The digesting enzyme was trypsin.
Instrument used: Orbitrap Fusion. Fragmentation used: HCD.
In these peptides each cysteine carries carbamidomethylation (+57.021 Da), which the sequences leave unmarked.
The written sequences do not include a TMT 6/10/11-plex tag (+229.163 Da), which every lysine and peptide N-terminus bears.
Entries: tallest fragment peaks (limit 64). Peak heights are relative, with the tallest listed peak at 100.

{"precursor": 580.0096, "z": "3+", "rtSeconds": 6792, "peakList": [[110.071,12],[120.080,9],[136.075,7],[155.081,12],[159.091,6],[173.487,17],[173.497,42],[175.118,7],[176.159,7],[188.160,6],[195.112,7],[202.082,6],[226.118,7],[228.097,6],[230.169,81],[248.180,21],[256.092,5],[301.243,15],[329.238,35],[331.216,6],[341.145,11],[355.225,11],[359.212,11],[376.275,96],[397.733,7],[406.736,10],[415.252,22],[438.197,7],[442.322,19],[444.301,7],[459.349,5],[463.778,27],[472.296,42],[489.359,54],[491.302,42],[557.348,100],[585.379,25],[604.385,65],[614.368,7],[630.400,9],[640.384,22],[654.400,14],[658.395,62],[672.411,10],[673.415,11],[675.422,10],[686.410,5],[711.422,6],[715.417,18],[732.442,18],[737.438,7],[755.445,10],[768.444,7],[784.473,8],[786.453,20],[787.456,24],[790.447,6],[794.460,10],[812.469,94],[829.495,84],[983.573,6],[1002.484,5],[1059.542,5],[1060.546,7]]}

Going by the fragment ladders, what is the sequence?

The neutral mass calculated from the precursor m/z 580.0096 and charge 3+ is 1737.007 Da.

y series read C-terminus first; origin at water plus a proton (19.018):
y1 376.275: +357.257 = K(+229.16)
y2 489.359: +113.084 = L/I
y3 604.385: +115.026 = D
y4 732.442: +128.057 = Q
y5 829.495: +97.053 = P
y7 983.573: +154.078 = a gap consistent with G + P
Mass difference, last y ion to MH+: 754.44 = residues not identified by this step

b series, N-terminal end first, starting from the mass of a proton (1.007):
b1 329.238: +328.231 = V with the terminal +229.16
b2 442.322: +113.084 = L/I
b3 557.348: +115.026 = D
b4 658.395: +101.047 = T
b5 755.445: +97.050 = P
b6 812.469: +57.024 = G

Joining the ladders at b 812.469 and y 829.495: 97.06 = P

The matched peptide is VLDTPGPPQDLK, calculated mass 1737.008 Da. The ladders do not distinguish L from I.

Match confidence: very strong
Labelled peaks:
* 155.081 = internal-PG
* 195.112 = internal-PP
* 226.118 = internal-PQ
* 230.169 = intact tag
* 301.243 = a1+
* 329.238 = b1+
* 341.145 = internal-PQD
* 376.275 = y1+
* 406.736 = y5-NH3++
* 415.252 = y5++
* 438.197 = internal-PPQD
* 442.322 = b2+
* 463.778 = y6++
* 489.359 = y2+
* 557.348 = b3+
* 604.385 = y3+
* 630.400 = a4+
* 640.384 = b4-H2O+
* 658.395 = b4+
* 715.417 = y4-NH3+
* 732.442 = y4+
* 737.438 = b5-H2O+
* 755.445 = b5+
* 784.473 = a6+
* 794.460 = b6-H2O+
* 812.469 = b6+
* 829.495 = y5+
* 983.573 = y7+